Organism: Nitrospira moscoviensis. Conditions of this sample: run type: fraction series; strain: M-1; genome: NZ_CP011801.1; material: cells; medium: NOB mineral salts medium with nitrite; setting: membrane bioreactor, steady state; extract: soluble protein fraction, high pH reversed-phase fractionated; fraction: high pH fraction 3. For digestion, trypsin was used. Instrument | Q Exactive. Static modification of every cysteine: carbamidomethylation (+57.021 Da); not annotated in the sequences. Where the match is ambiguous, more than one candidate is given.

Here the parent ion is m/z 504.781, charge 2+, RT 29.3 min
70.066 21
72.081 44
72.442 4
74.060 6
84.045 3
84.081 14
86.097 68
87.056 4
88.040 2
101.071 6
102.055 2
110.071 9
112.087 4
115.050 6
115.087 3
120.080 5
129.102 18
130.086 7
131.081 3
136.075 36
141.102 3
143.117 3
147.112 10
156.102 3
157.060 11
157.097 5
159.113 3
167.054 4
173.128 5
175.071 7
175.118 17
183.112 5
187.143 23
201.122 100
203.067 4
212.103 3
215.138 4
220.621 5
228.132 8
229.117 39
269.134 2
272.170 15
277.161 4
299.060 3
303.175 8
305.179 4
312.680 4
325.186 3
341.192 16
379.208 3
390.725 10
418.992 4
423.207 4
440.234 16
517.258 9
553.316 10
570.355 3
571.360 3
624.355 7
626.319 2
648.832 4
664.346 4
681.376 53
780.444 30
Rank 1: DIVGALHQR (almost certain, 99%)
Formula: C43H73N15O13; Calculated mass: 1007.5512 Da; Matched intensity: 66%; Bonds covered: 7 of 8; Source protein: 4-hydroxy-3-methylbut-2-enyl diphosphate reductase (ispH, A0A0K2G964); Protein's organism: Nitrospira moscoviensis; Order not shown by the fragments: D1-I2
Ions assigned: 175.118 is y1, 303.175 is y2, 440.234 is y3, 553.316 is y4, 277.161 is y4^2, 624.355 is y5, 312.680 is y5^2, 681.376 is y6, 341.192 is y6^2, 780.444 is y7, 390.725 is y7^2, 229.117 is b2, 423.207 is y3-NH3, 664.346 is y6-NH3, 88.040 is a1, 201.122 is a2, 129.102 is internal VG-CO, 157.097 is internal VG, 228.132 is internal VGA, 379.208 is internal LHQ, 72.081 is imm(V), 84.045 is imm(Q-NH3), 86.097 is imm(L/I), 101.071 is imm(Q), 110.071 is imm(H), 112.087 is imm(R-NH3)